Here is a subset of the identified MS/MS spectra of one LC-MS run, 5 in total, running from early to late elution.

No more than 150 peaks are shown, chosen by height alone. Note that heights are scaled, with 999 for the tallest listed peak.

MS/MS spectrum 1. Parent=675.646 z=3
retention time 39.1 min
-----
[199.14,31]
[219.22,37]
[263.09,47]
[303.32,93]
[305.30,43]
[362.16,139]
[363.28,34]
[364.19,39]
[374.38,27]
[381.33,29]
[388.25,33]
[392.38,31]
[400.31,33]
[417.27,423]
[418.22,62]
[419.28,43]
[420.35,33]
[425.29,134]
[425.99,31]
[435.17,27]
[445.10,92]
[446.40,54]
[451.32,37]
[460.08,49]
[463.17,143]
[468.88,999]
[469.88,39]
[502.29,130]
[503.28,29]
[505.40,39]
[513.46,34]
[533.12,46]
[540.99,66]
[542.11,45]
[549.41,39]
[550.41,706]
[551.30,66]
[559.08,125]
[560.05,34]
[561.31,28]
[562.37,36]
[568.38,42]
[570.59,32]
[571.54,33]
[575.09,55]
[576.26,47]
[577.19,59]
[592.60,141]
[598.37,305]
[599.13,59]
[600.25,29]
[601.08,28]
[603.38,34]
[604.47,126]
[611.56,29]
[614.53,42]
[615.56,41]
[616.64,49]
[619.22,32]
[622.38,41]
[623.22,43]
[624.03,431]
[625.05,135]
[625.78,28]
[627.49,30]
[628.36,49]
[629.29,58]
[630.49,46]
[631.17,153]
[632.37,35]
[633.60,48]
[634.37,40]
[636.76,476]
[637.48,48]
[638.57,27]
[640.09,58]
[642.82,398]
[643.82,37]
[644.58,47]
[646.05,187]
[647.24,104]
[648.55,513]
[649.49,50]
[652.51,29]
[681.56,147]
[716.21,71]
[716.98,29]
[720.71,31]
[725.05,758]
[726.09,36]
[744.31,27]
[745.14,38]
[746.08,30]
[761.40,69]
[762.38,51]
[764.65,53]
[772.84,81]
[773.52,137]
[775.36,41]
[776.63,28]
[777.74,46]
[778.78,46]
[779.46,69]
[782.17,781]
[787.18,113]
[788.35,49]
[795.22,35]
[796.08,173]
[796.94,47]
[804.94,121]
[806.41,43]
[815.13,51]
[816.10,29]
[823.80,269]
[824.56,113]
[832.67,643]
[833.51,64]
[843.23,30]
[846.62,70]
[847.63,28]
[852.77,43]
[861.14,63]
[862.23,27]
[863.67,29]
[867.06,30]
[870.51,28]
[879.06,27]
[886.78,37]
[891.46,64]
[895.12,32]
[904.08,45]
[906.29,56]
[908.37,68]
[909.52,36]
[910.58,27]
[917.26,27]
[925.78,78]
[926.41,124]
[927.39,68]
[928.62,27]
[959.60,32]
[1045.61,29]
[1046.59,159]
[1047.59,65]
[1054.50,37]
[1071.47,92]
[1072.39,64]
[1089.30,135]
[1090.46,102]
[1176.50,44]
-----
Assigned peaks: [(303.32, "y2"), (362.16, "b3"), (363.28, "b3 iso1"), (417.27, "y3"), (418.22, "y3 iso1"), (425.29, "y4²⁺"), (445.10, "b4-H2O"), (463.17, "b4"), (468.88, "y5²⁺"), (550.41, "y6²⁺"), (559.08, "b5-H2O"), (560.05, "b5-H2O iso1"), (577.19, "b5"), (604.47, "y12³⁺"), (624.03, "y7²⁺"), (642.82, "y13³⁺"), (681.56, "y8²⁺"), (725.05, "y9²⁺"), (782.17, "y10²⁺"), (796.08, "b11-H2O²⁺"), (804.94, "b11²⁺"), (832.67, "y11²⁺"), (926.41, "b8"), (927.39, "b8 iso1"), (1071.47, "b9-H2O"), (1072.39, "b9-H2O iso1"), (1089.30, "b9"), (1090.46, "b9 iso1"), (1176.50, "b10")]
Candidate sequences:
  [+42.0106]-GDM[+15.9949]TNSDFYSK[+304.2054]NQR (prob. 99%)

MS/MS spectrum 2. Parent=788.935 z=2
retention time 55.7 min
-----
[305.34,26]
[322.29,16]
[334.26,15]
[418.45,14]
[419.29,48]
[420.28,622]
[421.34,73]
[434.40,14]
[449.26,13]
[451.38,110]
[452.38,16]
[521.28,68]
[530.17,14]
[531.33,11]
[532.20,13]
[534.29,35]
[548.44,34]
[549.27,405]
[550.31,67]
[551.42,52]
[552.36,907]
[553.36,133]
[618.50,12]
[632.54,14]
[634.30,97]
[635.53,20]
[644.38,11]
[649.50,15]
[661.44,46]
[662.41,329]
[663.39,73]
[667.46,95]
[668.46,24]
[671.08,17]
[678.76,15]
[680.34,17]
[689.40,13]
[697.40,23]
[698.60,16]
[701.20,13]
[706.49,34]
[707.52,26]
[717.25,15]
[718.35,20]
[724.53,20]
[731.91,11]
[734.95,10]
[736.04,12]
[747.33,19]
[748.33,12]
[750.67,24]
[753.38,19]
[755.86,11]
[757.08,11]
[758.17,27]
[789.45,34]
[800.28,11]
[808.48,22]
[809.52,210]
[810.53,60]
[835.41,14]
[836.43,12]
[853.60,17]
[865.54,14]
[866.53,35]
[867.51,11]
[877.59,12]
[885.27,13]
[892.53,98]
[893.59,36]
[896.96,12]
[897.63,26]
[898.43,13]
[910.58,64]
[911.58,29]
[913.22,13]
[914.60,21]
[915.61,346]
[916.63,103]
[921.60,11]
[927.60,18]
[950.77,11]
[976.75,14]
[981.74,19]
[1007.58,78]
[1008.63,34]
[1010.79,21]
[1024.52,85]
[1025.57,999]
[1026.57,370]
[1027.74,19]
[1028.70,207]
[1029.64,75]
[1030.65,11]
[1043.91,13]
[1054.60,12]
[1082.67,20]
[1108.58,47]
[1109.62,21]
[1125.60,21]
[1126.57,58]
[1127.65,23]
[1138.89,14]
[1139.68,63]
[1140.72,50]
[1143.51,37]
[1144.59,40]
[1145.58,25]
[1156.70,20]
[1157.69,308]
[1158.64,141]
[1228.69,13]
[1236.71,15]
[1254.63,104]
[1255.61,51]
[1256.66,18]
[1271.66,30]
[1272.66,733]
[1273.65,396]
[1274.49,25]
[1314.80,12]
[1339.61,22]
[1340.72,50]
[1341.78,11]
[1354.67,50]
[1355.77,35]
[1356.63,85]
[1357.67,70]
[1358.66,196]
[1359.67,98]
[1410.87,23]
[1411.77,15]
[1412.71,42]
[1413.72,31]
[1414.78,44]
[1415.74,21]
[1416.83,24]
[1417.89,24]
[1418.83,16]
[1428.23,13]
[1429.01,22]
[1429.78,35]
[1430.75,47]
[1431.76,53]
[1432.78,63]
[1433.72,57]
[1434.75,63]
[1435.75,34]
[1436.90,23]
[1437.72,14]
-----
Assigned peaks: [(420.28, "b1"), (421.34, "b1 iso1"), (451.38, "y1"), (452.38, "y1 iso1"), (521.28, "a2"), (549.27, "b2"), (550.31, "b2 iso1"), (552.36, "y2"), (553.36, "y2 iso1"), (634.30, "a3"), (662.41, "b3"), (663.39, "b3 iso1"), (667.46, "y3"), (668.46, "y3 iso1"), (809.52, "b4"), (810.53, "b4 iso1"), (892.53, "b5-H2O"), (893.59, "b5-H2O iso1"), (897.63, "y5-H2O"), (898.43, "y5-H2O iso1"), (910.58, "b5"), (911.58, "b5 iso1"), (915.61, "y5"), (916.63, "y5 iso1"), (1007.58, "b6-H2O"), (1008.63, "b6-H2O iso1"), (1025.57, "b6"), (1026.57, "b6 iso1"), (1028.70, "y6"), (1029.64, "y6 iso1"), (1108.58, "b7-H2O"), (1109.62, "b7-H2O iso1"), (1126.57, "b7"), (1127.65, "b7 iso1"), (1139.68, "y7-H2O"), (1157.69, "y7"), (1158.64, "y7 iso1")]
Candidate sequences:
  [+304.2054]-DELFTDTK[+304.2054] (prob. 99%)

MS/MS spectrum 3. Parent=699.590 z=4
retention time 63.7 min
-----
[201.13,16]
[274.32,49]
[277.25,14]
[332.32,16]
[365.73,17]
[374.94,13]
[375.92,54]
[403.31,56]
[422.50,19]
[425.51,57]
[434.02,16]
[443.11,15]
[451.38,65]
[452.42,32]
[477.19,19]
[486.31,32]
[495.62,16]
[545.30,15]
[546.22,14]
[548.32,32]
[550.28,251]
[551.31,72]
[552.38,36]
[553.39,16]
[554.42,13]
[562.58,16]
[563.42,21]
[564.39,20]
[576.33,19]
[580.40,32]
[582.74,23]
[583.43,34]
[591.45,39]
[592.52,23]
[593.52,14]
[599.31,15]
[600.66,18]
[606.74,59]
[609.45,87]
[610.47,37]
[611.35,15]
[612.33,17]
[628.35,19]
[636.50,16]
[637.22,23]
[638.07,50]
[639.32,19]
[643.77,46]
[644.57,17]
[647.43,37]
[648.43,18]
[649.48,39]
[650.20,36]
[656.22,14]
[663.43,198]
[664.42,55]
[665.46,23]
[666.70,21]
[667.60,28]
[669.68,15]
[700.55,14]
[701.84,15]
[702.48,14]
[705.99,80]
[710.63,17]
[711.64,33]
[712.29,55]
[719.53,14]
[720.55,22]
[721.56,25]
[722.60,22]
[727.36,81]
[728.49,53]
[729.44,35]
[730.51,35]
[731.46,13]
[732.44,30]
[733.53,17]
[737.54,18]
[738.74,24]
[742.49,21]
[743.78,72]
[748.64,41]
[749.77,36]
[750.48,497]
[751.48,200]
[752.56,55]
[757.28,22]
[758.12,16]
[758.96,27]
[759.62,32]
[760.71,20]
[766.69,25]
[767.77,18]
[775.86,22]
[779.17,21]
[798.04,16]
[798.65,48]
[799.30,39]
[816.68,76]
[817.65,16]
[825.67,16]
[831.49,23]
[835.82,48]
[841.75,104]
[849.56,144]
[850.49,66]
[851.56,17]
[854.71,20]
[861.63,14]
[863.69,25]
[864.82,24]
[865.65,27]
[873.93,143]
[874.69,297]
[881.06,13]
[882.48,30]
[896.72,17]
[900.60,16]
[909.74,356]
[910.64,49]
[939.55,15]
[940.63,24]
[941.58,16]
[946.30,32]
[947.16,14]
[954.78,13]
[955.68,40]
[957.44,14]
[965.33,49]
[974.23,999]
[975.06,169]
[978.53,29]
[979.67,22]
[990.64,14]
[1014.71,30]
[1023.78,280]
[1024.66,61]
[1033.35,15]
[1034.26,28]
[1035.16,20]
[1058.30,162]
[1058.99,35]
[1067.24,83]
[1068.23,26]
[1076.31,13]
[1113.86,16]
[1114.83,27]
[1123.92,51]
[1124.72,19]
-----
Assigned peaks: [(274.32, "y2"), (403.31, "y3"), (548.32, "b2"), (550.28, "y4"), (551.31, "y4 iso1"), (647.43, "b3"), (648.43, "b3 iso1"), (663.43, "y5"), (664.42, "y5 iso1"), (750.48, "y6"), (751.48, "y6 iso1"), (849.56, "y7"), (850.49, "y7 iso1"), (873.93, "b12²⁺"), (909.74, "b13²⁺"), (974.23, "b14²⁺"), (978.53, "y8"), (979.67, "y8 iso1"), (1023.78, "b15²⁺"), (1058.30, "b16-H2O²⁺"), (1067.24, "b16²⁺")]
Candidate sequences:
  [+304.2054]-NEVTLEFHQNDDAEVSLM[+15.9949]EVR (prob. 99%)

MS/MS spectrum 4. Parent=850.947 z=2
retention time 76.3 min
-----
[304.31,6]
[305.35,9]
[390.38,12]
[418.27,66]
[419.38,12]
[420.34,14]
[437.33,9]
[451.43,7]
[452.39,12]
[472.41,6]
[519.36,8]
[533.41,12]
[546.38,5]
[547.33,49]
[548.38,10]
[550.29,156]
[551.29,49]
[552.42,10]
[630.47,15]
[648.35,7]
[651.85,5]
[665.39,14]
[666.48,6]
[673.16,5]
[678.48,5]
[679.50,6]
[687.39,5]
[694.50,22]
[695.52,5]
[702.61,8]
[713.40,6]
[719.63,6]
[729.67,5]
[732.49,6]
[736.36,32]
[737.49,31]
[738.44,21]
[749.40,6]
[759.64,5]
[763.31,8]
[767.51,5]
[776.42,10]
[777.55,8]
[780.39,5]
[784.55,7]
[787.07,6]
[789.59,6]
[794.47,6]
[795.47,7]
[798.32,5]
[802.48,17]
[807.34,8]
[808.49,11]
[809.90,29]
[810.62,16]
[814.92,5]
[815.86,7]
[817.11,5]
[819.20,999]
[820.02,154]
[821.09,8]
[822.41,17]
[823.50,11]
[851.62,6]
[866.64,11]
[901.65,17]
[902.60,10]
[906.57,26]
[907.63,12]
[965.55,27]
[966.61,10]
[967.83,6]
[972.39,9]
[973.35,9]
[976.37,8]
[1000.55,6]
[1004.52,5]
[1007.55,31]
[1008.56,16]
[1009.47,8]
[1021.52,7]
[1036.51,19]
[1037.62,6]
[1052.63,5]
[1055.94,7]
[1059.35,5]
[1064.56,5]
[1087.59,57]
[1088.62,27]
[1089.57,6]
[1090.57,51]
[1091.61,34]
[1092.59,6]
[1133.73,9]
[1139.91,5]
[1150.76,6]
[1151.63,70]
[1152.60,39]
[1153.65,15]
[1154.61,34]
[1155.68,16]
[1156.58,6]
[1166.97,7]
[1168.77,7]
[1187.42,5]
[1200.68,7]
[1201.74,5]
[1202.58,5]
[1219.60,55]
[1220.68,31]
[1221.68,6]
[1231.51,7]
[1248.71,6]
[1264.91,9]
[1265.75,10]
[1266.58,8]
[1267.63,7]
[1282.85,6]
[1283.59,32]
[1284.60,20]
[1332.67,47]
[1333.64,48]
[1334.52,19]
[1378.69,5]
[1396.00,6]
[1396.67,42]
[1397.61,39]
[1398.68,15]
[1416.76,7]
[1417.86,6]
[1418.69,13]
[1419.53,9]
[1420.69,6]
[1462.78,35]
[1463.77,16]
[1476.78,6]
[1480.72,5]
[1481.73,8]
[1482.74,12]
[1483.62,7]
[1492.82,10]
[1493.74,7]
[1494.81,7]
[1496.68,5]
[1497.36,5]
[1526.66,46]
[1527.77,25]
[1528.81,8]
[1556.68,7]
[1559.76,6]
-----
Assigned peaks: [(418.27, "b1"), (419.38, "b1 iso1"), (547.33, "b2"), (548.38, "b2 iso1"), (550.29, "y4"), (551.29, "y4 iso1"), (694.50, "b3"), (695.52, "b3 iso1"), (736.36, "y6"), (906.57, "y8"), (907.63, "y8 iso1"), (965.55, "b6"), (966.61, "b6 iso1"), (1007.55, "y9"), (1008.56, "y9 iso1"), (1151.63, "b8"), (1152.60, "b8 iso1"), (1154.61, "y10"), (1155.68, "y10 iso1"), (1283.59, "y11"), (1284.60, "y11 iso1"), (1526.66, "b11"), (1527.77, "b11 iso1")]
Candidate sequences:
  [+304.2054]-LEM[+15.9949]TAVADIFDR (prob. 99%)

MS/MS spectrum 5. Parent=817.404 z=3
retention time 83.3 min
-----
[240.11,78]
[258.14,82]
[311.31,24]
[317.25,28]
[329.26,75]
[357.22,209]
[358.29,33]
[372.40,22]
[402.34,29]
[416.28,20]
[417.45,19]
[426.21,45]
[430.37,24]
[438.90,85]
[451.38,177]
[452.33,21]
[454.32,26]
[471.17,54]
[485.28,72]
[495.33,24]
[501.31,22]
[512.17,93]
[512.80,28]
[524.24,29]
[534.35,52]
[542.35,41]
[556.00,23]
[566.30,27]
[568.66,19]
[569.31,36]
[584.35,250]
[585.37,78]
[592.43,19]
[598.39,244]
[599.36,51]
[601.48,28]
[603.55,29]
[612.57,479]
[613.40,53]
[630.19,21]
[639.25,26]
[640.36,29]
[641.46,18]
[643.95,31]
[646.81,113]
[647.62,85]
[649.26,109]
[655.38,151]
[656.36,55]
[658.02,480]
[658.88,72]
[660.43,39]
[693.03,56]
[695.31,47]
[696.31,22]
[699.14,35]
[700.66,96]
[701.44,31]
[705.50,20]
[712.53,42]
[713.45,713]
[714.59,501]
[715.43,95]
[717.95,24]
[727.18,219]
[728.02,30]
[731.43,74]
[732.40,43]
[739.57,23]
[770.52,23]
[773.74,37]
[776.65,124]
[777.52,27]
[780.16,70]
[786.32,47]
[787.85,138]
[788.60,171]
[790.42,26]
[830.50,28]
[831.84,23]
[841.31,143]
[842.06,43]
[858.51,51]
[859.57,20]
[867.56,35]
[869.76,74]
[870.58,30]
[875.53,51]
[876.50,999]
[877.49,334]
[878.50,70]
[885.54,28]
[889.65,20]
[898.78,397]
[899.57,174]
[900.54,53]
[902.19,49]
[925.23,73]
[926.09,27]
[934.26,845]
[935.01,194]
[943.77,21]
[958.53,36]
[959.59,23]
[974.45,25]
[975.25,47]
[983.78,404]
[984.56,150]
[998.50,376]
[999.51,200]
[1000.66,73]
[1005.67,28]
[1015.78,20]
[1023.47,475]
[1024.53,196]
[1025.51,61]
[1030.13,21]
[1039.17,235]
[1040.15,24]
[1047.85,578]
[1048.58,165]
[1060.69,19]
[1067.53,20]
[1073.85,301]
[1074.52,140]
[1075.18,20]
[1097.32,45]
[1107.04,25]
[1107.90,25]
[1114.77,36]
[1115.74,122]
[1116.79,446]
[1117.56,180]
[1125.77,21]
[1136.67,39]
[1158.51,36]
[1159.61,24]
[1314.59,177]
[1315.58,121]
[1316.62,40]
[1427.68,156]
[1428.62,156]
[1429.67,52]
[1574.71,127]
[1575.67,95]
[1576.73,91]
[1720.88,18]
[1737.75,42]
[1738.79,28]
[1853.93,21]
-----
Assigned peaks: [(240.11, "b3-H2O"), (258.14, "b3"), (357.22, "b4"), (358.29, "b4 iso1"), (438.90, "y4²⁺"), (451.38, "y1"), (452.33, "y1 iso1"), (485.28, "b5"), (512.17, "y5²⁺ or y9-H2O³⁺"), (566.30, "b6-H2O"), (584.35, "b6"), (585.37, "b6 iso1"), (598.39, "y2"), (599.36, "y2 iso1"), (646.81, "y7²⁺"), (655.38, "b7"), (656.36, "b7 iso1"), (658.02, "b12²⁺"), (713.45, "y3"), (727.18, "y8²⁺"), (770.52, "b8"), (776.65, "y9²⁺"), (787.85, "b14²⁺"), (841.31, "y10²⁺"), (858.51, "y4-H2O"), (859.57, "y4-H2O iso1"), (876.50, "y4"), (877.49, "y4 iso1"), (898.78, "y11²⁺"), (934.26, "y12²⁺"), (983.78, "y13²⁺"), (998.50, "b10"), (999.51, "b10 iso1"), (1023.47, "y5"), (1024.53, "y5 iso1"), (1047.85, "y14²⁺"), (1116.79, "y16-H2O²⁺"), (1125.77, "y16²⁺"), (1136.67, "y6"), (1158.51, "b11"), (1159.61, "b11 iso1"), (1314.59, "b12"), (1315.58, "b12 iso1"), (1427.68, "b13"), (1428.62, "b13 iso1"), (1574.71, "b14"), (1575.67, "b14 iso1"), (1720.88, "b15-NH3")]
Candidate sequences:
  [+42.0106]-ASGVQVADEVC[+57.0215]RIFYDM[+15.9949]K[+304.2054] (prob. 99%)

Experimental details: Source species: Rattus rattus. The protein sample was treated with trypsin for digestion. The fragmentation method was CID, and the measurements were made on LTQ Orbitrap Velos. Fragment tolerance: 0.5 m/z.